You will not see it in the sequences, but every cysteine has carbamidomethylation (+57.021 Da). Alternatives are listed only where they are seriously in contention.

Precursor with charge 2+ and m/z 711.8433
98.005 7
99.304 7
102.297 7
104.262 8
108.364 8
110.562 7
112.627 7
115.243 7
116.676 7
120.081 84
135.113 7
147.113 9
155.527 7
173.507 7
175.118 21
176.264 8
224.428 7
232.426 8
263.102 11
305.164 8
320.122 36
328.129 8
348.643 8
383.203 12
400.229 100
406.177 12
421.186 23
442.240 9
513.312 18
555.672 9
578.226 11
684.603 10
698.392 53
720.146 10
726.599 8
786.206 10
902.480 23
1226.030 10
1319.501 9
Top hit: (pyro)-QFFDGFGQIPQR [very high]
Modifications: cyclisation to pyroglutamate on the N-terminus
Chemical formula: C67H91N17O18
Theoretical neutral mass: 1421.6728 Da
Mass error: -0.5 ppm
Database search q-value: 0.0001
Organism: Sparus aurata
Measured neutral mass: 1421.672 Da
Residues whose order the peaks leave open: Q1-F3, G7-Q8, P10-Q11
Ions assigned:
imm(F): 120.081
y1: 175.118
internal FD: 263.102
internal FDG: 320.122
y3-NH3: 383.203
y3: 400.229
b3: 406.177
y4: 513.312
b5: 578.226
y6: 698.392
y8: 902.480

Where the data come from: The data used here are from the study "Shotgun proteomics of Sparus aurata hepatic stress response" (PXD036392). Organism: Sparus aurata. Recorded for this sample: material: liver; trial: overcrowding; time: 54 days. Digest: trypsin. Spectra were acquired on Q Exactive.